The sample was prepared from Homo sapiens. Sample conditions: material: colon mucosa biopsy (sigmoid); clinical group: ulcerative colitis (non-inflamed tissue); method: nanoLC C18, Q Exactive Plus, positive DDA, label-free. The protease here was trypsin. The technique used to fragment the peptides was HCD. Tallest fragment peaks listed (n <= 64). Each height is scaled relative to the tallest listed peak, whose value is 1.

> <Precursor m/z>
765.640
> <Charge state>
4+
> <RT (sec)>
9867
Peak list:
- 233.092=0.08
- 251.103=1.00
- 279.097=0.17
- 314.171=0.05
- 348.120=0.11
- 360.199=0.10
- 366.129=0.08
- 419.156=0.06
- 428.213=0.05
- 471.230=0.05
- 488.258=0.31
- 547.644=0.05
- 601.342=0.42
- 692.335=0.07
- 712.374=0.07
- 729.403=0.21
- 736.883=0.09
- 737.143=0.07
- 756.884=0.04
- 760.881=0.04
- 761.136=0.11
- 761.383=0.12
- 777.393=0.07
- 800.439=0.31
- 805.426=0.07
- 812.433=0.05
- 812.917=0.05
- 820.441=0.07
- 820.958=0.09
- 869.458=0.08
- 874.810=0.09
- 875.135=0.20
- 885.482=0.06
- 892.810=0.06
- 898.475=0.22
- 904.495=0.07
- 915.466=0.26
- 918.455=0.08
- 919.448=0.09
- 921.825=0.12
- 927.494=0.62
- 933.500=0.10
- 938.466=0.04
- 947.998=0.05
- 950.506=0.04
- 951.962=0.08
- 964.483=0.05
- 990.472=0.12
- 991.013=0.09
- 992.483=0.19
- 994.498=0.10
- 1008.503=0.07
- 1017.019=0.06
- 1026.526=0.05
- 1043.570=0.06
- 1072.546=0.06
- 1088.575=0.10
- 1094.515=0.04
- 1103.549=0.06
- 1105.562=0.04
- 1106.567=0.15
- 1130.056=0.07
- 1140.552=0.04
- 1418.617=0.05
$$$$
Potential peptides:
1) DYSAYYRQIEELRSQIKDAQLQNAR picked at isotope +1 90%
Explained intensity: 67% | Cleavages seen: 15 of 24 | From protein: Keratin, type I cytoskeletal 20 (KRT20, P35900) | Location: 116-140 | Order not shown by the fragments: D1-Y2, Y6-E10, L12-Q15, A24-R25
Fragment ions: 251.103 -> a2 | 279.097 -> b2 | 348.120 -> b3-H2O | 360.199 -> y3 | 366.129 -> b3 | 419.156 -> b4-H2O | 428.213 -> internal DAQL | 471.230 -> y4-NH3 | 488.258 -> y4 | 547.644 -> y14+++ | 601.342 -> y5 | 712.374 -> y6-NH3 | 729.403 -> y6 | 760.881 -> parent-H2O++++ | 761.136 -> parent-NH3++++ | 761.383 -> parent-NH3++++ isotope | 777.393 -> b19+++ | 800.439 -> y7 | 820.441 -> y20+++ | 820.958 -> y14++ | 874.810 -> y21+++ | 885.482 -> y15++ | 898.475 -> y22+++ | 915.466 -> y8 | 927.494 -> y23+++ | 938.466 -> b23+++ | 951.962 -> b15++ | 1008.503 -> b16++ | 1026.526 -> y9-NH3 | 1043.570 -> y9 | 1072.546 -> b17++ | 1130.056 -> b18++ | 1418.617 -> b11